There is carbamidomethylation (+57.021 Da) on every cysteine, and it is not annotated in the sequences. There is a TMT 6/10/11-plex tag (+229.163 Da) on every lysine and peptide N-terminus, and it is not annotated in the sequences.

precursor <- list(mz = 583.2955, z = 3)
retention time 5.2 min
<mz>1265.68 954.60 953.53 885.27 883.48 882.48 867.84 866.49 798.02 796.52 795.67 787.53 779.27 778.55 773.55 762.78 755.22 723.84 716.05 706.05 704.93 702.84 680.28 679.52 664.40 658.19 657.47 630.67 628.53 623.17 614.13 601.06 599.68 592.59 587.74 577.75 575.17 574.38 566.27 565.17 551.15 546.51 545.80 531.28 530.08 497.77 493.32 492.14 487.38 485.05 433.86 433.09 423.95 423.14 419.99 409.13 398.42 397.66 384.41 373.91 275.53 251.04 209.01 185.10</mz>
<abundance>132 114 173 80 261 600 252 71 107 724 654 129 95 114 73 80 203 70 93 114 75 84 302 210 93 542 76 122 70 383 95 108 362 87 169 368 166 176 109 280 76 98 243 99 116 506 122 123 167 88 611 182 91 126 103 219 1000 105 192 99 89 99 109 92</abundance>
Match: DGGAQHAQYVGPYR (99%)
Modified residues: only the fixed ones
Monoisotopic mass: 1746.8641 Da
Cleavages seen: 9 of 13
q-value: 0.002
Measured neutral mass: 1746.865 Da
Stretches of unproven order: G2-Q5, Y9-V10
Assigned peaks:
* 492.14 = y4+
* 882.48 = y7+
* 953.53 = y8+
* 545.80 = y9++
* 702.84 = y13++
* 658.19 = b5+
* 795.67 = b6+
* 398.42 = b6++
* 866.49 = b7+
* 433.86 = b7++
* 497.77 = b8++
* 657.47 = b11++
* 706.05 = b12++
* 787.53 = b13++
* 574.38 = y5-NH3+
* 778.55 = b13-H2O++ or b6-NH3+
* 577.75 = p-H2O+++
* 883.48 = y7+ M+1
* 954.60 = y8+ M+1

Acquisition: The sample was obtained from Homo sapiens. Protein cleavage by trypsin. Instrument = Orbitrap Fusion; fragmentation = CID. Fragment masses are of low resolution, good to about 0.5 m/z.